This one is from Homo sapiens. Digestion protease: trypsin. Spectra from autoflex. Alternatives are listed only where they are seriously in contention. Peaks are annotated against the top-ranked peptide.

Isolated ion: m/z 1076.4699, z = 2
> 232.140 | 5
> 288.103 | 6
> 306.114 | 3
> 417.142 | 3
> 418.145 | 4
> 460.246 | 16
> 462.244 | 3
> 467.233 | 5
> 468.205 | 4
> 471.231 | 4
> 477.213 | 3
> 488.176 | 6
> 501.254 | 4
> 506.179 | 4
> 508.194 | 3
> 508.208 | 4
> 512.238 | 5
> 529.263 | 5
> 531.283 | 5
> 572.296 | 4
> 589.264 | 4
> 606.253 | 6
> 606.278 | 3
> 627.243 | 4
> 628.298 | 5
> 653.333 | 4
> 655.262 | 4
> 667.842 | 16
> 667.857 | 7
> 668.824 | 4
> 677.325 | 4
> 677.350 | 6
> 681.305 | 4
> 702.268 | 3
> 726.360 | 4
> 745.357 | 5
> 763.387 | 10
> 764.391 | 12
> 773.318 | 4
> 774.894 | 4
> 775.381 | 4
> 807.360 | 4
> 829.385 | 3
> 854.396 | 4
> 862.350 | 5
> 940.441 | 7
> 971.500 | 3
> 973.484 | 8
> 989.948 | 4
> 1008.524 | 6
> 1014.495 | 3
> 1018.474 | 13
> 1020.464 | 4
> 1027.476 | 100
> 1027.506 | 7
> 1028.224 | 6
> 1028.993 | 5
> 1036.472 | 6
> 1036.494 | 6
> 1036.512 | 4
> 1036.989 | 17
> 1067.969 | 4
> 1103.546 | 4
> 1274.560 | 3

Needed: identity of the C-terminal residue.
Residue: arginine (R).

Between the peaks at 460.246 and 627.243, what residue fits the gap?
The residue matching the gap of 166.997 is serine (S) with phosphorylation, residue mass 166.998.

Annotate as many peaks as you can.
232.140 -> y2, 460.246 -> y4, 627.243 -> y5, 681.305 -> y12²⁺, 306.114 -> b3, 506.179 -> b5, 862.350 -> b9, 529.263 -> y5-H3PO4, 763.387 -> y7-H3PO4, 531.283 -> y10-H3PO4²⁺, 667.842 -> y13-H3PO4²⁺, 774.894 -> y15-H3PO4²⁺, 940.441 -> y18-H3PO4²⁺, 288.103 -> b3-H2O, 488.176 -> b5-H2O, 702.268 -> b7-H2O, 773.318 -> b8-H2O, 1274.560 -> b13-NH3, 854.396 -> b17-H3PO4²⁺, 1027.476 -> prec-H3PO4²⁺, 418.145 -> internal HS(+79.97)I

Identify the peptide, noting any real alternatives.
SSMAEVDAAMAARPHS(+79.97)IDGR
Est. probability: 99%